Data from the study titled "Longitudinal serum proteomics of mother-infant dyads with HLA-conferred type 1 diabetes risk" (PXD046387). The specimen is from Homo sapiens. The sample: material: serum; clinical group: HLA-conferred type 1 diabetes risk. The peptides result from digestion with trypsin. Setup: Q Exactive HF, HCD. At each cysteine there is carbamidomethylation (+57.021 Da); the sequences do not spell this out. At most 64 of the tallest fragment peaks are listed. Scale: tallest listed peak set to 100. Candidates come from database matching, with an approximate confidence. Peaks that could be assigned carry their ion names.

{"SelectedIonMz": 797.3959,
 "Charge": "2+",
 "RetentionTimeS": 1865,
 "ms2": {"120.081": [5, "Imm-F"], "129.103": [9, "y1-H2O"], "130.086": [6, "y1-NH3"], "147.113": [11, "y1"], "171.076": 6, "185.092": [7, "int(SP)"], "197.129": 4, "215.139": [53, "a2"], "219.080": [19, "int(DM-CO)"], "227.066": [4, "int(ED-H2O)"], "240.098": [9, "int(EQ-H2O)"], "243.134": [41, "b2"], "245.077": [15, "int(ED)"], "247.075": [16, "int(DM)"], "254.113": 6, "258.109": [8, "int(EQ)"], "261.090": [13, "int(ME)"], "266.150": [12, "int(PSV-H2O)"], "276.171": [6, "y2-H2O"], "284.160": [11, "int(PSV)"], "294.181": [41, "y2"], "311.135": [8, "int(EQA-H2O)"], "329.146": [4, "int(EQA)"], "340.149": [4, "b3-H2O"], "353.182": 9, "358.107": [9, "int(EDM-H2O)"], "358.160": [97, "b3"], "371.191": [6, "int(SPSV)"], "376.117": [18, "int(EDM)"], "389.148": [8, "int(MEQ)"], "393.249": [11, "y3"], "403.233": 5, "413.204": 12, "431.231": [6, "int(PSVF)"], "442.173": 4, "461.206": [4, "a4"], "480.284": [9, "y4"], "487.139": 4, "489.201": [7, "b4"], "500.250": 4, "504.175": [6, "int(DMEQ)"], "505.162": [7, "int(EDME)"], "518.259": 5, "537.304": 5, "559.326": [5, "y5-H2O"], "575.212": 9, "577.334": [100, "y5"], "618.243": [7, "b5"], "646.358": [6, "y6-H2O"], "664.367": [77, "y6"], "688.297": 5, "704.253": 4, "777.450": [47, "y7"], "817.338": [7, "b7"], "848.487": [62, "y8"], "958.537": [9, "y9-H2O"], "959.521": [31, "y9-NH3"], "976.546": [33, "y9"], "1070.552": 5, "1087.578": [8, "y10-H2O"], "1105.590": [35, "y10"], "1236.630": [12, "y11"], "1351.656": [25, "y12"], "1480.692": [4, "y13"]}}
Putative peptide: LEDMEQALSPSVFK
ID confidence: very high
Runners-up: none
Formula: C70H112N16O24S
Precursor error: +1.0 ppm
Bonds covered: 13 of 13
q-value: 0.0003
Protein match: Plasma protease C1 inhibitor (SERPING1, P05155)
Taxon: Homo sapiens
Precursor neutral mass: 1592.777 Da